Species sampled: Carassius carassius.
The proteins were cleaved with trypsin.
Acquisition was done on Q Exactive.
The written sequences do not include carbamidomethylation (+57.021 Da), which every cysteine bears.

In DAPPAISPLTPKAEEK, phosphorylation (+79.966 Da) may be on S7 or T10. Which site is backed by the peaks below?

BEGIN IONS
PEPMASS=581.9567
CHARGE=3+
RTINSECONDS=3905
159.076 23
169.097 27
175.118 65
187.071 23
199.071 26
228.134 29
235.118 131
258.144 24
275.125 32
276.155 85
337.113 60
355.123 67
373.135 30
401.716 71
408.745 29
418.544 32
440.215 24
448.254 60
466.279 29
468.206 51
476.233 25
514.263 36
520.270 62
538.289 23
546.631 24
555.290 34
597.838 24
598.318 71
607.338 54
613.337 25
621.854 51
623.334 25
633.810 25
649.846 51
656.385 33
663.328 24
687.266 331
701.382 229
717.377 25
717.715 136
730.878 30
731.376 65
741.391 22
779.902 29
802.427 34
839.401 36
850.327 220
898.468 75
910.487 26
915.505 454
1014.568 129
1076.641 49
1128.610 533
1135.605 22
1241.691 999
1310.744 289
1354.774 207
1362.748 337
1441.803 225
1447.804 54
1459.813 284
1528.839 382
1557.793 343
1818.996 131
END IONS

The modification must be on S7, not on T10, to fit y7 2+ at 401.716, y7 at 802.427 and y8 at 915.505. S7 is the modified position, so the peptide reads DAPPAIS(ph)PLTPKAEEK.

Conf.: very strong
Explained peaks:
1241.691 → b13-H3PO4
915.505 → y8
1557.793 → y14
1362.748 → y13-H3PO4
1459.813 → y14-H3PO4
701.382 → y6
276.155 → y2
401.716 → y7 2+
731.376 → b8-H3PO4
802.427 → y7
730.878 → y13 2+
169.097 → internal AP
476.233 → y4
258.144 → y2-H2O
597.838 → y11-H3PO4 2+
187.071 → b2
159.076 → a2
Another precursor seems to contribute: ESSSILNVPGESTLRR (3+), giving y1 175.118, y9 1014.568, y10 1128.610, y12 1354.774, y13 1441.803, y14 1528.839